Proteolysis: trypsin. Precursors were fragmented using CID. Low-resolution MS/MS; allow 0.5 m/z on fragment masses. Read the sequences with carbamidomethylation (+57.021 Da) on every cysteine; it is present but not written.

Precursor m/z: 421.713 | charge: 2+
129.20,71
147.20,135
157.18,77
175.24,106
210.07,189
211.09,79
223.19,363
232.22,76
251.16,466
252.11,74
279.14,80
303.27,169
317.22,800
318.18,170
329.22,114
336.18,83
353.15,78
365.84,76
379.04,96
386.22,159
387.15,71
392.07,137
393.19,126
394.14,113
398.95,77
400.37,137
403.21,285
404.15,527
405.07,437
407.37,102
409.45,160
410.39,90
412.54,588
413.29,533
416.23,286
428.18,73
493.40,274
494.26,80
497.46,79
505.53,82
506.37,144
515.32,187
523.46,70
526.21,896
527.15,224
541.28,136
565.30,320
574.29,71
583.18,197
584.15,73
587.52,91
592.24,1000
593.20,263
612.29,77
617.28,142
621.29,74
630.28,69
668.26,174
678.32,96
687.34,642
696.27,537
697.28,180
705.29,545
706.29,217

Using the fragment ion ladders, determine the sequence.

Precursor record: m/z 421.713 | charge 2+ | neutral mass 841.411 Da.

y ladder, read from the C-terminal end, beginning with water plus a proton (19.018):
y1 147.20: +128.18 = K/Q
y3 317.22: +170.02 = possibly A + V, or G + L/I
y5 592.24: +275.02 = possibly C(+57.02) + D, or F + K/Q, or K/Q + M(+15.99)
y6 705.29: +113.05 = L/I
The gap from the last y ion to the whole peptide (MH+) is 137.13, which corresponds to H

The b series goes from the N-terminus, and its starting value is a proton (1.007):
b2 251.16: +250.15 = possibly H + L/I, or S + Y
b4 526.21: +275.05 = possibly C(+57.02) + D, or F + K/Q, or K/Q + M(+15.99)
b5 583.18: +56.97 = G
b6 696.27: +113.09 = L/I
Interval from the last b ion to the full peptide (MH+ less H2O): 128.14 = K/Q

Sequence with mass gaps: HL<275.05>GL(K/Q). Leu and Ile weigh the same, so both are written L.

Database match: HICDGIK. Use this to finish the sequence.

Gap 275.05 -> C[Carbamidomethyl]D (275.058)
Total: 841.412 Da calculated, 841.411 Da from the precursor.

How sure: confident
Annotated peaks: y1 147.20, a2 223.19, b2 251.16, y3 317.22, y6++ 353.15, parent-H2O++ 412.54, b4 526.21, b4 M+1 527.15, y5-H2O 574.29, b5 583.18, b5 M+1 584.15, y5 592.24, y5 M+1 593.20, a6 668.26, b6-H2O 678.32, b6 696.27, b6 M+1 697.28, y6 705.29, y6 M+1 706.29